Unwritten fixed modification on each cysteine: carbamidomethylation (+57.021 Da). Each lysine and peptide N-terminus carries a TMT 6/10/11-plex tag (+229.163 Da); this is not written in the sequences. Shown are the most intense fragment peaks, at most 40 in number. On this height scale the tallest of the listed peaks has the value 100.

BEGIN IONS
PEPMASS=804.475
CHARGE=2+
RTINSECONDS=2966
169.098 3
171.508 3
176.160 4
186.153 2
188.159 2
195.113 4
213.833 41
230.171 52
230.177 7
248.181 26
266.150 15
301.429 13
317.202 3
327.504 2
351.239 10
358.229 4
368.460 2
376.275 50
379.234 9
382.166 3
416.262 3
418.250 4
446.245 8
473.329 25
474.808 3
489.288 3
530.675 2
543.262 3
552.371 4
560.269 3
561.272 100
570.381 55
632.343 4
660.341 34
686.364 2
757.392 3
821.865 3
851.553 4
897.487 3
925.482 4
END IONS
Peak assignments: 376.275 y1 +K; 473.329 y2 +P; 570.381 y3 +P; 851.553 y6 +PAL; 474.808 y7²⁺ +P; 317.202 b1 +S; 446.245 b2 +E; 561.272 b3 +D; 660.341 b4 +V; 757.392 b5 +P; 925.482 b7 +PA; 552.371 y3-H2O; 543.262 b3-H2O; 418.250 a2; 632.343 a4; 897.487 a7; 169.098 internal PA; 195.113 internal PP; 266.150 internal PPA; 379.234 internal PPAL; 230.171 cleaved tag
First choice: SEDVPPALPPK (firm, 99%)
Modified residues: only the fixed ones
Formula: C68[13C]8H124N14[15N]2O21
Monoisotopic mass: 1606.9336 Da
Bond coverage: 9 of 10
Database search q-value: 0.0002
Protein: Epidermal growth factor receptor substrate 15 (Eps15, P42567)
Location: 766-776
Taxon: Mus musculus
Precursor neutral mass: 1606.935 Da

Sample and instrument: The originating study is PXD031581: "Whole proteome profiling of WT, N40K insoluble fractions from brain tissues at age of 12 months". The sample was taken from Mus musculus. Sample conditions: run type: fraction series; material: hippocampus; time: 12 months of age; extract: RIPA-insoluble fraction (8 M urea, 2% SDS); tmt mix: wild type and N40K transgenic; fraction: 35. The proteins were cleaved with trypsin. Mass spectrometer: Q Exactive HF. Fragmentation method: HCD.